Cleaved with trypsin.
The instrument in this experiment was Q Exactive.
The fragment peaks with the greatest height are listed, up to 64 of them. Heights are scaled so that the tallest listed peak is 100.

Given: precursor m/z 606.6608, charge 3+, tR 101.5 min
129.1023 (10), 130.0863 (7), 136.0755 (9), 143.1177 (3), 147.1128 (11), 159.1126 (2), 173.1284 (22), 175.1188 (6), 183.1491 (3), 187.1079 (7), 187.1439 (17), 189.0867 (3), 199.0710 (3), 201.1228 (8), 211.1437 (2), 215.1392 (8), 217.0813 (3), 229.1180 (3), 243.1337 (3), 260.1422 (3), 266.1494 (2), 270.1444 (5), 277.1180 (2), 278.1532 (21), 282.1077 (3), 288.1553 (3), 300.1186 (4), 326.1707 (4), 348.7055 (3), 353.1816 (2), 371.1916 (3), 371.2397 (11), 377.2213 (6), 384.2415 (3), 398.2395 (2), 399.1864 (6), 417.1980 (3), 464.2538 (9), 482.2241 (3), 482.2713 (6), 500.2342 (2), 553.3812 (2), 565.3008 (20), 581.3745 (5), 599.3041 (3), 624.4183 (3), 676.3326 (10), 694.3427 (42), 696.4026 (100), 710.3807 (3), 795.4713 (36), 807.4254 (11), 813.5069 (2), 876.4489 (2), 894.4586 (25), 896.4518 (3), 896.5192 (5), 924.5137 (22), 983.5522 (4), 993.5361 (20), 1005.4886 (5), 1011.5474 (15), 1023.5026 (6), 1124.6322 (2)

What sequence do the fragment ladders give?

For the precursor at m/z 606.6608 in charge state 3+, the neutral mass is 1816.961 Da.

The y-ion series, read from the C-terminus, with a start of 19.018 (water plus a proton):
y1 147.1128: +128.0950 = K
y2 278.1532: +131.0404 = M
y3 377.2213: +99.0681 = V
y4 464.2538: +87.0325 = S
y5 565.3008: +101.0470 = T
y6 694.3427: +129.0419 = E
y7 807.4254: +113.0827 = L/I
y8 894.4586: +87.0332 = S
y9 1023.5026: +129.0440 = E
What is left from the last y ion to MH+: 794.47 = a gap that this step does not resolve

b series, N-terminal end first, starting from the mass of a proton (1.007):
b2 215.1392: +214.1319 = a gap, perhaps L/I + T
b3 371.2397: +156.1005 = R
b5 581.3745: +210.1348 = a gap, perhaps L/I + P
b6 696.4026: +115.0281 = D
b7 795.4713: +99.0687 = V
b8 924.5137: +129.0424 = E
b9 1011.5474: +87.0337 = S
b10 1124.6322: +113.0848 = L/I

Partial sequence: (214.1319 Da)R(210.1348 Da)DVESLETSVMK. I and L are not distinguished.

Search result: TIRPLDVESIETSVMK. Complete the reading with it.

214.1319 Da is TI, whose residues add up to 214.132.
210.1348 Da is PL, whose residues add up to 210.137.
Total: 1816.960 Da calculated, 1816.961 Da from the precursor.

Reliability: 99%
Fragment assignments: 129.1023 = y1-H2O, 130.0863 = y1-NH3, 147.1128 = y1, 159.1126 = internal SV-CO, 173.1284 = internal SI-CO, 183.1491 = internal PL-CO, 187.1079 = internal SV, 187.1439 = a2, 189.0867 = internal TS, 199.0710 = internal ES-H2O, 201.1228 = internal SI, 211.1437 = internal PL, 215.1392 = b2, 217.0813 = internal ES, 229.1180 = internal LD, 243.1337 = internal IE, 260.1422 = y2-H2O, 270.1444 = internal TSV-H2O, 278.1532 = y2, 288.1553 = internal TSV, 326.1707 = internal PLD, 348.7055 = b6 2+, 371.2397 = b3, 377.2213 = y3, 398.2395 = b7 2+, 417.1980 = internal ETSV, 464.2538 = y4, 482.2713 = internal RPLD, 553.3812 = a5, 565.3008 = y5, 581.3745 = b5, 676.3326 = y6-H2O, 694.3427 = y6, 696.4026 = b6, 795.4713 = b7, 807.4254 = y7, 876.4489 = y8-H2O, 894.4586 = y8, 896.5192 = a8, 924.5137 = b8, 983.5522 = a9, 993.5361 = b9-H2O, 1005.4886 = y9-H2O, 1011.5474 = b9, 1023.5026 = y9, 1124.6322 = b10